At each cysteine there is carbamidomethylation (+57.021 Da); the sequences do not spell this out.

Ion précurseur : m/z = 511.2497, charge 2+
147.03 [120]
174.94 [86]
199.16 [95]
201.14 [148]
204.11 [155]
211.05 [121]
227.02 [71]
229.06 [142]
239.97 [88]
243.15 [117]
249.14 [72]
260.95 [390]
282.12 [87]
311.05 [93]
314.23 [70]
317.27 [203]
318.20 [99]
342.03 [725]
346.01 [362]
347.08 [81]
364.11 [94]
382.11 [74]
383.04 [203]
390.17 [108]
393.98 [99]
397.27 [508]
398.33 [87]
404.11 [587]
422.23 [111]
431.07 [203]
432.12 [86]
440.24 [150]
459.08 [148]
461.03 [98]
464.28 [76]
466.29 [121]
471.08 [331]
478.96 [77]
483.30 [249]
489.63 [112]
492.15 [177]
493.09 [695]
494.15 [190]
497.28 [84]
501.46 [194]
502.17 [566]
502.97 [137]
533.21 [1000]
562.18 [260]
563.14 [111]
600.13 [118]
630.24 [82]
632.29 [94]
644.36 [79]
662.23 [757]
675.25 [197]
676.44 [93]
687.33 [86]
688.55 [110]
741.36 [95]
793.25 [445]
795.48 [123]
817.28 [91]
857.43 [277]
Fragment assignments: 147.03 = y1; 211.05 = b2-18; 229.06 = b2; 317.27 = y3; 342.03 = b3-18; 397.27 = y7^2; 404.11 = y4; 471.08 = b4-18; 502.17 = parent-18^2; 533.21 = y5; 600.13 = b5-18; 644.36 = y6-18; 662.23 = y6; 793.25 = y7
Candidate: EVMEESGIK
Estimated probability: 0.99
Cleavages seen: 6 of 8
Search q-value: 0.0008
Organism: Escherichia coli
Neutral mass: 1020.485 Da
Residues whose order the peaks leave open: E1-V2, G7-I8

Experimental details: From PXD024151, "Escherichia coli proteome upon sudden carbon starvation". Sample organism: Escherichia coli. The digesting enzyme was trypsin. Acquired on LTQ Orbitrap Elite with CID. Fragment masses are of low resolution, good to about 0.5 m/z.